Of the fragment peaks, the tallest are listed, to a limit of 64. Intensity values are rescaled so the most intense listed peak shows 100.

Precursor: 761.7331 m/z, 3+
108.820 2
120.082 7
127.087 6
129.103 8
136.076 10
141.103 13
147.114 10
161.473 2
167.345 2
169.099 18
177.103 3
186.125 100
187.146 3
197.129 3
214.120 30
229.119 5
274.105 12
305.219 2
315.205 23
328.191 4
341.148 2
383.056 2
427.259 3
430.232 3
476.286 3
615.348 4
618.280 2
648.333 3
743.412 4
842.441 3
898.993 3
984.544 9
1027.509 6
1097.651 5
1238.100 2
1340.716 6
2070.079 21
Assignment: NVSDALETLNELLQQGKDPAK (99%)
Elemental formula: C97H163N27O36 | Error: +0.9 ppm | Backbone bonds with an ion: 11 of 20 | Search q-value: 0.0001 | Measured neutral mass: 2282.177 Da
Annotation:
129.10: y1-H2O
141.10: int PA-CO
147.11: y1
169.10: int PA
186.13: a2
214.12: b2
274.11: int SDA
315.21: y3
430.23: y4
615.35: y6
743.41: y7
842.44: y15++
898.99: y16++
984.54: y9
1097.65: y10
1340.72: y12
2070.08: y19

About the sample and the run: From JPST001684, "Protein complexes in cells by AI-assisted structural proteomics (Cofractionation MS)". Taxonomy: Bacillus subtilis subsp. subtilis str. 168. Recorded for this sample: strain: 168. Proteins were subjected to digestion with trypsin. MS instrument: Q Exactive.